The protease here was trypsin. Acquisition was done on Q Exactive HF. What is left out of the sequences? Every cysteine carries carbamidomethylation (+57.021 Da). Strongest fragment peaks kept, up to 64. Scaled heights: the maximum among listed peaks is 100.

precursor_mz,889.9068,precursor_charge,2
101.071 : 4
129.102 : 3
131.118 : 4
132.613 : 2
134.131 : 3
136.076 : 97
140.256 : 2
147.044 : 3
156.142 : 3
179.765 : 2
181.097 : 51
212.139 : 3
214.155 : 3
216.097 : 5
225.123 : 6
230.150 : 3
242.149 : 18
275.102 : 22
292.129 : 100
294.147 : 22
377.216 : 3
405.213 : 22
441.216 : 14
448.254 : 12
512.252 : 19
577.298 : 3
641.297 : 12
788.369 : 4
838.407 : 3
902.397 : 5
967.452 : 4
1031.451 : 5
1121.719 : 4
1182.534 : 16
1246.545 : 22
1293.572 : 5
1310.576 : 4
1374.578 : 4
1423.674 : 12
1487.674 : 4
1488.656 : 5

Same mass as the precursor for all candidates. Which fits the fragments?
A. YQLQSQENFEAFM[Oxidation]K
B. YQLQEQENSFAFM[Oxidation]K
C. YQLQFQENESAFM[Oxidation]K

Select A (YQLQSQENFEAFM[Oxidation]K).

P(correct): 99%
Labelled peaks: Q immonium 101.071 | y1-H2O 129.102 | Y immonium 136.076 | internal QL-CO 214.155 | internal QS 216.097 | y2-CH4SO 230.150 | internal QL 242.149 | b2-NH3 275.102 | b2 292.129 | y2 294.147 | a3 377.216 | b3 405.213 | y3 441.216 | y4-CH4SO 448.254 | y4 512.252 | y5-CH4SO 577.298 | y5 641.297 | y6 788.369 | y7-CH4SO 838.407 | y7 902.397 | y8-CH4SO 967.452 | y8 1031.451 | y10-CH4SO 1182.534 | y10 1246.545 | y12 1487.674